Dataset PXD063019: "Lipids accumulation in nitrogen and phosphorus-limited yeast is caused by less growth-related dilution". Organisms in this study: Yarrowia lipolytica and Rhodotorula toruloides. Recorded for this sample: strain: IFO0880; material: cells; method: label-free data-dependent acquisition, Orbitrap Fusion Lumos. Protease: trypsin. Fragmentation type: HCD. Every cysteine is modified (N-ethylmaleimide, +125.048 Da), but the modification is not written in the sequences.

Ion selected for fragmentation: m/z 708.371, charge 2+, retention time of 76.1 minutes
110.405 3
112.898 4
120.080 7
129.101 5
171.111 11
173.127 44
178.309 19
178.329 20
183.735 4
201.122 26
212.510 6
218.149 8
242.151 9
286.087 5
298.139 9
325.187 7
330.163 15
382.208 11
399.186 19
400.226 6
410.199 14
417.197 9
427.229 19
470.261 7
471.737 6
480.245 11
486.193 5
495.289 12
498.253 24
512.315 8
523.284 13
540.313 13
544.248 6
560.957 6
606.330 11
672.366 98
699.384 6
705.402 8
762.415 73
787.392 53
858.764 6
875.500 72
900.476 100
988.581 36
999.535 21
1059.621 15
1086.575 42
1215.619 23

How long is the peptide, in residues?
13 amino acid residues.

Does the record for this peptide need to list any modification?
No, nothing to report.

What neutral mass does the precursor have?
Take the m/z, subtract 1.00728, multiply what remains by 2, and you get 1414.727 Da.

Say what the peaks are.
y_6+: 672.366
y_7+: 787.392
y_8+: 900.476
y_9+: 999.535
y_10+: 1086.575
y_11+: 1215.619
b_2+: 201.122
b_3+: 330.163
b_4+: 417.197
b_4-H2O+: 399.186
b_5-H2O+: 498.253
a_2+: 173.127

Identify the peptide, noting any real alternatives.
1. SLESVLDPLEASR (high)

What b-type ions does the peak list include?
b2, b3 and b4.

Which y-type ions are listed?
y6, y7, y8, y9, y10 and y11.

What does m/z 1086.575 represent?
m/z: 1086.575 | Ion: y_10+ | Description: the last 10 residues (SVLDPLEASR), charge 1+